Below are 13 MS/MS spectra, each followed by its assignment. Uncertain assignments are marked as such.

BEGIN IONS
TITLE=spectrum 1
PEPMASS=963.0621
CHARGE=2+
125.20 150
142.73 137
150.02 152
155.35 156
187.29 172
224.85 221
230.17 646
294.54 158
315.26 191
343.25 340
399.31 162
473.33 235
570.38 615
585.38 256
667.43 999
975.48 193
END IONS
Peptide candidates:
1. [TMT6plex]-ILEPTAFQEPPPK[TMT6plex]	good
Fragment assignments: y(4) 667.43 | cleaved tag 230.17 | y(3) 570.38 | b(1) 343.25 | b(3) 585.38 | y(2) 473.33 | a(1) 315.26

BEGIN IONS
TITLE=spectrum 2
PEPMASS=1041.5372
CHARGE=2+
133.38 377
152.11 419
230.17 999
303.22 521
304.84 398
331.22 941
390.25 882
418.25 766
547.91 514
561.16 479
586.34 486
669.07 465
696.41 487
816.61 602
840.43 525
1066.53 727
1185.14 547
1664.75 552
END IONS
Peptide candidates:
1. [TMT6plex]-TSPAIESTPEGTPQPAGGR	good
Fragment assignments: cleaved tag 230.17 | b(1) 331.22 | a(2) 390.25 | b(2) 418.25 | y(11) 1066.53 | y(9) 840.43 | a(1) 303.22 | b(4) 586.34

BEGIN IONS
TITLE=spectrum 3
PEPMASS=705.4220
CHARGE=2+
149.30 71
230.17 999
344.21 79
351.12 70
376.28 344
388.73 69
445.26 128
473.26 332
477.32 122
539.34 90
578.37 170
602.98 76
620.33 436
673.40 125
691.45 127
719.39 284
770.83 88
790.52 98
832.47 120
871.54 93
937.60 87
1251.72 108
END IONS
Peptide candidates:
1. [TMT6plex]-NEFVLTTK[TMT6plex]	firm
Fragment assignments: cleaved tag 230.17 | b(3) 620.33 | y(1) 376.28 | b(2) 473.26 | b(4) 719.39 | y(3) 578.37 | a(2) 445.26 | y(4) 691.45 | y(2) 477.32 | b(5) 832.47 | y(5) 790.52 | y(6) 937.60 | b(1) 344.21

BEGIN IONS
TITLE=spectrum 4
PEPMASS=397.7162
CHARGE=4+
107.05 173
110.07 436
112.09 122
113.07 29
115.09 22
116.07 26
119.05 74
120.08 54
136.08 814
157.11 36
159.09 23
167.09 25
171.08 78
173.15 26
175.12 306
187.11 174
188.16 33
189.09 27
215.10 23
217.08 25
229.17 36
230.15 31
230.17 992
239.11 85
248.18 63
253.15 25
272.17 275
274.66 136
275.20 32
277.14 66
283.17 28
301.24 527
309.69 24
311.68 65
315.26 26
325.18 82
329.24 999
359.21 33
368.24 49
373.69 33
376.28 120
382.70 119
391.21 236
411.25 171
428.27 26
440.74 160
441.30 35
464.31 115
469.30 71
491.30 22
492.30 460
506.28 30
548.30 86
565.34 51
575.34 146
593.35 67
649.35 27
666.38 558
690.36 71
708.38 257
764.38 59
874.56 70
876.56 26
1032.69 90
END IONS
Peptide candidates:
1. [TMT6plex]-VYTDVN[Deamidated]THRPR	firm
Fragment assignments: b(1) 329.24 | cleaved tag 230.17 | immonium Y 136.08 | y(5) 666.38 | a(1) 301.24 | b(2) 492.30 | immonium H 110.07 | y(1) 175.12 | y(2) 272.17 | b(4) 708.38 | y(6)^2 391.21 | DV-CO internal 187.11 | y(3)-NH3 411.25 | y(7)^2 440.74 | b(3)-H2O 575.34 | y(4)-NH3^2 274.66 | immonium R-NH3 112.09 | y(6)-NH3^2 382.70 | a(2) 464.31 | y(4)-NH3 548.30 | TH internal 239.11 | y(5)-NH3^2 325.18 | b(4)-H2O 690.36 | b(3) 593.35 | y(6)-NH3 764.38 | y(1)-H2O 157.11 | y(4)^2 283.17 | TD-CO internal 189.09 | y(5)-NH3 649.35 | y(3) 428.27 | TD internal 217.08 | DV internal 215.10

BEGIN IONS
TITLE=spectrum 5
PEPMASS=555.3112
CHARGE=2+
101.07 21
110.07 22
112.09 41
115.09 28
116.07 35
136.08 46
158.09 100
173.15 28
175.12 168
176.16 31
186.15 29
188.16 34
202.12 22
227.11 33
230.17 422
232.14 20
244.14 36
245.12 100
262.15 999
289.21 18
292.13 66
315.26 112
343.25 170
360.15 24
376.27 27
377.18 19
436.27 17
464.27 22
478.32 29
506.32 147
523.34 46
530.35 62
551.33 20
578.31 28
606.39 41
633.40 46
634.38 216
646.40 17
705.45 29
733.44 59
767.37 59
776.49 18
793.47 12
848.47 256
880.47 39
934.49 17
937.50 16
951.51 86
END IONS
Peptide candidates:
1. [TMT6plex]-LYQVDSR	firm
Fragment assignments: y(2) 262.15 | cleaved tag 230.17 | b(5) 848.47 | b(3) 634.38 | b(1) 343.25 | y(1) 175.12 | b(2) 506.32 | a(1) 315.26 | y(2)-NH3 245.12 | y(1)-NH3 158.09 | YQ internal 292.13 | b(4) 733.44 | y(6) 767.37 | immonium Y 136.08 | immonium R-NH3 112.09 | a(3) 606.39 | y(2)-H2O 244.14 | a(2) 478.32 | a(4) 705.45 | y(3)-NH3 360.15 | immonium Q 101.07 | y(3) 377.18

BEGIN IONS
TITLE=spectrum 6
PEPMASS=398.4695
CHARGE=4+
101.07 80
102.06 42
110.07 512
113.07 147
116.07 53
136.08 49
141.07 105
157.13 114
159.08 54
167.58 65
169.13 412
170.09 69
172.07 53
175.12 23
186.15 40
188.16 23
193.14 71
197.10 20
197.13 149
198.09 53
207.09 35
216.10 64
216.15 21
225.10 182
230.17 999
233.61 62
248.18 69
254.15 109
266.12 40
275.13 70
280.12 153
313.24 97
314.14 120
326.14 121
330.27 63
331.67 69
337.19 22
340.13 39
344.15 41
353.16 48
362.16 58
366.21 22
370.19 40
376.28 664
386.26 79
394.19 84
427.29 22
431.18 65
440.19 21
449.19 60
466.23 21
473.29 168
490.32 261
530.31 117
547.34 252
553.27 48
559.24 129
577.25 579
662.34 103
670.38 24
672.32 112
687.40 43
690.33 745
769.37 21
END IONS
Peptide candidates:
1. HSHSQLPVGTGNK[TMT6plex]	firm
Fragment assignments: cleaved tag 230.17 | b(6) 690.33 | y(1) 376.28 | b(5) 577.25 | immonium H 110.07 | PV-CO internal 169.13 | y(2) 490.32 | y(3) 547.34 | b(2) 225.10 | y(2)-NH3 473.29 | b(5)-H2O^2 280.12 | PV internal 197.13 | b(5)-H2O 559.24 | y(3)-NH3 530.31 | b(6)-H2O 672.32 | PVG internal 254.15 | GT-H2O internal 141.07 | a(6) 662.34 | b(7)^2 394.19 | immonium Q 101.07 | b(4)-H2O 431.18 | SQ internal 216.10 | b(4) 449.19 | b(3) 362.16 | GT internal 159.08 | SQ-H2O internal 198.09 | GN internal 172.07 | HSQ internal 353.16 | y(5)-H2O 687.40 | b(3)-H2O 344.15 | b(2)-H2O 207.09 | SHSQ internal 440.19 | b(7)-H2O 769.37 | a(2) 197.10

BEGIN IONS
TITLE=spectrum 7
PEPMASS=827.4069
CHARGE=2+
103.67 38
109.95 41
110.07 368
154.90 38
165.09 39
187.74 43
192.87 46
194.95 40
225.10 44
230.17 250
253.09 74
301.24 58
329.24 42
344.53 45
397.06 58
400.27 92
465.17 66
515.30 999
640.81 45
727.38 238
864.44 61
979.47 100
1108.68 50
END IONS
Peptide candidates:
1. [TMT6plex]-VADPDHDHTGFLT	firm
Fragment assignments: b(3) 515.30 | immonium H 110.07 | cleaved tag 230.17 | b(5) 727.38 | b(7) 979.47 | b(2) 400.27 | DH internal 253.09 | DPDH internal 465.17 | b(6) 864.44 | a(1) 301.24 | DH-CO internal 225.10 | b(1) 329.24

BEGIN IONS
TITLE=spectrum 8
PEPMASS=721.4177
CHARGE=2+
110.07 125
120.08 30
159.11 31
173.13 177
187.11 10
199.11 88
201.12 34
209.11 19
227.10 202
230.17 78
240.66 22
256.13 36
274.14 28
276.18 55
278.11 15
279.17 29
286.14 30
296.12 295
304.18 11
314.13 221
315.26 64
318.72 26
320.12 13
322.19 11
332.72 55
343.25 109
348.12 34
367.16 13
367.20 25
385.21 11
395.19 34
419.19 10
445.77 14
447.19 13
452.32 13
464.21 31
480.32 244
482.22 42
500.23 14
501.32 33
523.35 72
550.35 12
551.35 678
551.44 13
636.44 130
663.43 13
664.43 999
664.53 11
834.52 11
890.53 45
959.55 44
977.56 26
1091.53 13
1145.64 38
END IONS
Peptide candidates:
1. [TMT6plex]-IHALPESVSIF	firm
Fragment assignments: b(4) 664.43 | b(3) 551.35 | PES-H2O internal 296.12 | b(2) 480.32 | PES internal 314.13 | PE internal 227.10 | SI-CO internal 173.13 | a(4) 636.44 | immonium H 110.07 | b(1) 343.25 | PE-CO internal 199.11 | cleaved tag 230.17 | a(3) 523.35 | a(1) 315.26 | b(6) 890.53 | b(7)-H2O 959.55 | SVS-H2O internal 256.13 | SI internal 201.12 | SV-CO internal 159.11 | immonium F 120.08 | y(2) 279.17 | SVS internal 274.14 | b(7) 977.56 | HA internal 209.11 | b(6)^2 445.77 | PESVS internal 500.23 | a(2) 452.32 | HAL internal 322.19 | SV internal 187.11

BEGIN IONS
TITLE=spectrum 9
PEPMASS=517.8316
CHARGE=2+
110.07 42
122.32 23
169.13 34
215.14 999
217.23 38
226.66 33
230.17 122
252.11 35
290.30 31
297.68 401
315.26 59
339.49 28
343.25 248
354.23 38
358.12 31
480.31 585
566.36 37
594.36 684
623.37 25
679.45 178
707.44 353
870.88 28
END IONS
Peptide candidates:
1. [TMT6plex]-IHNLIPV	good
Fragment assignments: y(2) 215.14 | b(3) 594.36 | b(2) 480.31 | b(4) 707.44 | b(1) 343.25 | a(4) 679.45 | cleaved tag 230.17 | a(1) 315.26 | immonium H 110.07 | b(4)^2 354.23 | a(3) 566.36 | HN internal 252.11

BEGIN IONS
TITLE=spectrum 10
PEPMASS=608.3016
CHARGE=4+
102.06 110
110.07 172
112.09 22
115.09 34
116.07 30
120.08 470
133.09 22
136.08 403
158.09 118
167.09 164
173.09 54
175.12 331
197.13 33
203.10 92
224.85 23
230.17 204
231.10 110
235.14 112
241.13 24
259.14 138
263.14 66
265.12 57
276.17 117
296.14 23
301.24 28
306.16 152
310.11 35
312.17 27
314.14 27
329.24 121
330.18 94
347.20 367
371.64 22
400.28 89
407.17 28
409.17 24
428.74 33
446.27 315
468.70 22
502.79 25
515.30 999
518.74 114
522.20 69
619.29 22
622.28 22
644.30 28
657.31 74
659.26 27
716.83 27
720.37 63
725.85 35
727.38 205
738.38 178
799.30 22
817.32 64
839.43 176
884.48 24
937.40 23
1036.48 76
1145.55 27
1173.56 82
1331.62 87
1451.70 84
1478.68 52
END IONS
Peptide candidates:
1. [TMT6plex]-VADPDH[Carbamidomethyl]DHTGFLTEYVATR	fair
Fragment assignments: b(3) 515.30 | immonium F 120.08 | immonium Y 136.08 | y(3) 347.20 | y(1) 175.12 | y(4) 446.27 | b(5) 727.38 | cleaved tag 230.17 | y(6) 738.38 | y(7) 839.43 | immonium H 110.07 | y(2)-NH3 259.14 | b(1) 329.24 | y(1)-NH3 158.09 | y(2) 276.17 | b(7)^2 518.74 | YV-CO internal 235.14 | TE internal 231.10 | immonium E 102.06 | y(3)-NH3 330.18 | TE-CO internal 203.10 | b(2) 400.28 | b(10) 1331.62 | b(8) 1173.56 | b(7) 1036.48 | b(10)-H2O^2 657.31 | DPDH[Carbamidomethyl] internal 522.20 | YV internal 263.14 | y(6)-H2O 720.37 | AT internal 173.09 | b(11) 1478.68 | DH[Carbamidomethyl] internal 310.11 | a(1) 301.24 | PDH[Carbamidomethyl] internal 407.17 | a(8) 1145.55 | PDH[Carbamidomethyl]DH internal 659.26 | HTG internal 296.14 | immonium R-NH3 112.09

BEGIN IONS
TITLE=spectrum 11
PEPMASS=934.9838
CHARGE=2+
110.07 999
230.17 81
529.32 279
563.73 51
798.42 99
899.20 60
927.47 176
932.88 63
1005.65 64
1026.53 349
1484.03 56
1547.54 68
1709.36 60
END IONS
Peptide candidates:
1. [TMT6plex]-LADGPDEVHLSAIATM	good
Fragment assignments: immonium H 110.07 | b(8) 1026.53 | b(3) 529.32 | b(7) 927.47 | b(6) 798.42 | cleaved tag 230.17

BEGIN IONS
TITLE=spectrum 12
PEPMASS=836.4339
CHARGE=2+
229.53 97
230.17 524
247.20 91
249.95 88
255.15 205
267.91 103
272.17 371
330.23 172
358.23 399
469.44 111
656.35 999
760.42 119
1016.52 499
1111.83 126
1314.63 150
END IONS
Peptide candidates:
1. [TMT6plex]-QSTNQLDVGNNPR	good
Fragment assignments: y(6) 656.35 | cleaved tag 230.17 | b(7) 1016.52 | b(1) 358.23 | y(2) 272.17 | y(2)-NH3 255.15 | a(1) 330.23 | y(12) 1314.63

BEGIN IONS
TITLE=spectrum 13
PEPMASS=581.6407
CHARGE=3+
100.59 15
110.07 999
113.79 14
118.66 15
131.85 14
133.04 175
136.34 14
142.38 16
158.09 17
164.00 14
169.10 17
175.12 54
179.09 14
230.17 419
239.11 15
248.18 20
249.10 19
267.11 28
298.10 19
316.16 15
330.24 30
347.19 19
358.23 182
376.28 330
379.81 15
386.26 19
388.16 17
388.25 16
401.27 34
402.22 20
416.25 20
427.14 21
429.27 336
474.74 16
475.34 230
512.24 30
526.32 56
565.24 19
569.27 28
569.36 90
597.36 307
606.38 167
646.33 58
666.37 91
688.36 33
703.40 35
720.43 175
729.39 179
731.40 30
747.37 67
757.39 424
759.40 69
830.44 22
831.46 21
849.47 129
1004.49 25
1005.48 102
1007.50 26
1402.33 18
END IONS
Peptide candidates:
1. [TMT6plex]-QAPAC[Carbamidomethyl]HENMVK[TMT6plex]	firm
Fragment assignments: immonium H 110.07 | b(5) 757.39 | cleaved tag 230.17 | b(2) 429.27 | y(1) 376.28 | b(4) 597.36 | y(2) 475.34 | b(1) 358.23 | a(5) 729.39 | immonium C(cam) 133.04 | y(4) 720.43 | y(3) 606.38 | y(5) 849.47 | b(7)-H2O 1005.48 | a(4) 569.36 | b(3) 526.32 | y(4)-NH3 703.40 | a(2) 401.27 | b(7)^2 512.24 | a(1) 330.24 | HE internal 267.11 | b(8)^2 569.27 | C[Carbamidomethyl]HE internal 427.14 | y(5)-H2O 831.46 | C[Carbamidomethyl]H internal 298.10 | HE-H2O internal 249.10 | AP internal 169.10 | HE-CO internal 239.11

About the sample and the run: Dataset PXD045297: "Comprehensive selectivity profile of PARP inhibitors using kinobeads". Origin (species): Homo sapiens. Digestion was done with trypsin.